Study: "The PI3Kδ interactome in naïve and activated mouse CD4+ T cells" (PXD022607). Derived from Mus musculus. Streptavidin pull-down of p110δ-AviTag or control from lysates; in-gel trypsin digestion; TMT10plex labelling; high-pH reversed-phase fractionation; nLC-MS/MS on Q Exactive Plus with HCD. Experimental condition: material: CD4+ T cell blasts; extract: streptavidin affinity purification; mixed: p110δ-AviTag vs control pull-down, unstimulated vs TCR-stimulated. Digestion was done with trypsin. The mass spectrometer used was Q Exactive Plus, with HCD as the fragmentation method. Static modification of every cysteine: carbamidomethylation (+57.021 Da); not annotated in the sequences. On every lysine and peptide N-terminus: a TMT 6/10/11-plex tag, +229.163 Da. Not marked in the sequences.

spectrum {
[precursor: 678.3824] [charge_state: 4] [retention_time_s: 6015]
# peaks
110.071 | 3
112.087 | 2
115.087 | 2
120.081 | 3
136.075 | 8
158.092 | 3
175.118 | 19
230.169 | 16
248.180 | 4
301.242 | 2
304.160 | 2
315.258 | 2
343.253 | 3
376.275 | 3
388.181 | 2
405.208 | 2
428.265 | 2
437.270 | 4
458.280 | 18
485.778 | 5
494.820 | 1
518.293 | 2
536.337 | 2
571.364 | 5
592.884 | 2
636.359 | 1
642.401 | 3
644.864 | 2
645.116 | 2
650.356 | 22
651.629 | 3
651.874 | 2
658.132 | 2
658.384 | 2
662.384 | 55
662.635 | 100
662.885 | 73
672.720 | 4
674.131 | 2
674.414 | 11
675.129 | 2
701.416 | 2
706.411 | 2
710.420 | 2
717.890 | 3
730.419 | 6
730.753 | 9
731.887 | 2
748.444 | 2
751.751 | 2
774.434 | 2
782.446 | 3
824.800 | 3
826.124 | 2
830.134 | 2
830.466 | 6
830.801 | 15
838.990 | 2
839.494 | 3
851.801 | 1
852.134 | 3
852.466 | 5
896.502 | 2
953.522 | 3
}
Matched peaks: 175.118 [y1], 304.160 [y2], 405.208 [y3], 518.293 [y4], 494.820 [y6++], 706.411 [y9++], 751.751 [y17+++], 343.253 [b1], 458.280 [b2], 571.364 [b3], 642.401 [b4], 428.265 [b6++], 485.778 [b7++], 650.356 [b10++], 731.887 [b11++], 158.092 [y1-NH3], 388.181 [y3-NH3], 674.414 [y9-CH4SO++], 953.522 [b7-NH3], 315.258 [a1], 662.384 [precursor-CH4SO++++], 674.131 [precursor-NH3++++], 112.087 [imm. R-NH3], 136.075 [imm. Y], 230.169 [cleaved tag], 662.635 [precursor-CH4SO++++ M+1], 662.885 [precursor-CH4SO++++ M+2]
Proposed peptide: LDLAGRDLTDYLM[Oxidation]KILTER
Confidence: 0.99
Other possibilities: none in contention
Modified residues: oxidation on M13 | Molecular formula: C114[13C]8H206N28[15N]2O36S | Calculated monoisotopic mass: 2709.5141 Da | Intensity explained: 76% | Residues the ladder does not order: G5-R6, L8-D10, L12-M13, K14-I15